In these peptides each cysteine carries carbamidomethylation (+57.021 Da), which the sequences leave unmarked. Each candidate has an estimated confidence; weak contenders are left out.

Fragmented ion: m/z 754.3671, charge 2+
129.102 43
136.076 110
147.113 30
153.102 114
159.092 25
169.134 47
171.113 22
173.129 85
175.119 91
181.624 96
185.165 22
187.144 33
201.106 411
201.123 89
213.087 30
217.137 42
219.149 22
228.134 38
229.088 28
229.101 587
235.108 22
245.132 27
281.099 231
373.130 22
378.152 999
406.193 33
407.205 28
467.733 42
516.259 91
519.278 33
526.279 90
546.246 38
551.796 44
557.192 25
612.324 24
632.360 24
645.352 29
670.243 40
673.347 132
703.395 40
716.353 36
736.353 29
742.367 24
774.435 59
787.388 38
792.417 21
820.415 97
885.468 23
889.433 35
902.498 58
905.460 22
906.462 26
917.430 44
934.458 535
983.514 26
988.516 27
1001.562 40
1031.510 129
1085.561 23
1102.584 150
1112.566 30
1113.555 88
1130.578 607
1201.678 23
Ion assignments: internal GL 171.113, internal PM-CO 201.106, internal PM 229.101, y2 281.099, y3 378.152, b8++ 467.733, b9++ 516.259, b5 526.279, internal HFFN 546.246, a6 645.352, b6 673.347, a7 792.417, b7 820.415, a8 906.462, b8-NH3 917.430, b8 934.458, b9 1031.510, a10 1102.584, b10-H2O 1112.566, b10-NH3 1113.555, b10 1130.578
Suggested sequence: FAGLHFFNPVPMM
Chance of being right: 99%
PTMs: none | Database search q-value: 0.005

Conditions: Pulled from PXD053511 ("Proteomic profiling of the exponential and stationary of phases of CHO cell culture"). The analysed material came from Cricetulus griseus. Sample conditions: strain: CHO-K1GS (non-antibody producing); material: cell pellet; medium: CD FortiCHO with 4 mM L-glutamine; treatment: cycloheximide before harvest; dose: 100 µg/ml for 5 min; time: 96 h (exponential phase). The protein sample was treated with trypsin for digestion. Fragmentation by HCD; spectra measured on Orbitrap Eclipse.